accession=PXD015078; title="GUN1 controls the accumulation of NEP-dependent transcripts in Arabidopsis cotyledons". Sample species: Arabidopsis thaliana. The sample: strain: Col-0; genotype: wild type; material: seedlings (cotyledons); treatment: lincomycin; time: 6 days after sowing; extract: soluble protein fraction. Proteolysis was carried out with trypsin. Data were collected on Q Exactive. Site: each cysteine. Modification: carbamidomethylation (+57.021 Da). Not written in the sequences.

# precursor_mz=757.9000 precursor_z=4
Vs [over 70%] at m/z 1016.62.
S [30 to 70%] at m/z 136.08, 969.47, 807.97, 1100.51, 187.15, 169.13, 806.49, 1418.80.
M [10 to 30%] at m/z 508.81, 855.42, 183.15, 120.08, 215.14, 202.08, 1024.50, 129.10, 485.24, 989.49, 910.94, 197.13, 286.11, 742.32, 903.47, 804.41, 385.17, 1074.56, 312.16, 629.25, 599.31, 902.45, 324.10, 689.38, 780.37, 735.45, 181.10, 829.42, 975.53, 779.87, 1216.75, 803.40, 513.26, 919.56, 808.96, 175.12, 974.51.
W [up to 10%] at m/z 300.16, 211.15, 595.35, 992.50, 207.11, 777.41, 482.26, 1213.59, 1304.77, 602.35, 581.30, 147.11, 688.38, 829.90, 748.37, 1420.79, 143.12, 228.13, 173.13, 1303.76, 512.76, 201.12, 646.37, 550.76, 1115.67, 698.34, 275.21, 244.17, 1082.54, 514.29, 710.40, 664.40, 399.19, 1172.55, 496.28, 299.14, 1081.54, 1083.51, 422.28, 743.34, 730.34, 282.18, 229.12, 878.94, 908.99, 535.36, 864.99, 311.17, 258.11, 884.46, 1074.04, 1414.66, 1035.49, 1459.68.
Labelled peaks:
| m/z | ion |
|---|---|
| 147.11 | y1 +K |
| 275.21 | y2 +K |
| 422.28 | y3 +F |
| 535.36 | y4 +I |
| 664.40 | y5 +E |
| 735.45 | y6 +A |
| 806.49 | y7 +A |
| 919.56 | y8 +I |
| 1016.62 | y9 +P |
| 508.81 | y9^2 |
| 1115.67 | y10 +V |
| 1216.75 | y11 +T |
| 1303.76 | y12 +S |
| 1418.80 | y13 +N(+0.98) |
| 807.97 | y15^2 +PV |
| 864.99 | y16^2 +N |
| 324.10 | b2 +YC |
| 629.25 | b5 +PHA |
| 742.32 | b6 +L |
| 855.42 | b7 +I |
| 969.47 | b8 +N |
| 485.24 | b8^2 |
| 1100.51 | b9 +M |
| 550.76 | b9^2 |
| 1213.59 | b10 +I |
| 1414.66 | b12 +SN |
| 129.10 | y1-H2O |
| 169.13 | int PV-CO |
| 173.13 | int IS-CO |
| 183.15 | int PI-CO |
| 197.13 | int PV |
| 201.12 | int IS |
| 202.08 | int SN |
| 211.15 | int PI |
| 228.13 | int IN |
| 282.18 | int PIA |
| 299.14 | int SNP |
| 311.17 | int NPV |
| 312.16 | int PVN(+0.98) |
| 399.19 | int PVN(+0.98)S |
| 595.35 | int PIAAEI |
| 599.31 | int PVN(+0.98)STV |
| 646.37 | int PHALIN |
| 120.08 | imm F |
| 136.08 | imm Y |
| 1304.77 | y12 isotope |
Proposed peptide: YCPHALINMISNPVN(+0.98)STVPIAAEIFKK
Conf.: 95%
Competing matches: none found
Chemical formula: C137H218N34O39S2; Calculated monoisotopic mass: 3027.5562 Da; Precursor neutral mass: 3027.571 Da; Order not shown by the fragments: Y1-C2, P3-A5, P13-V14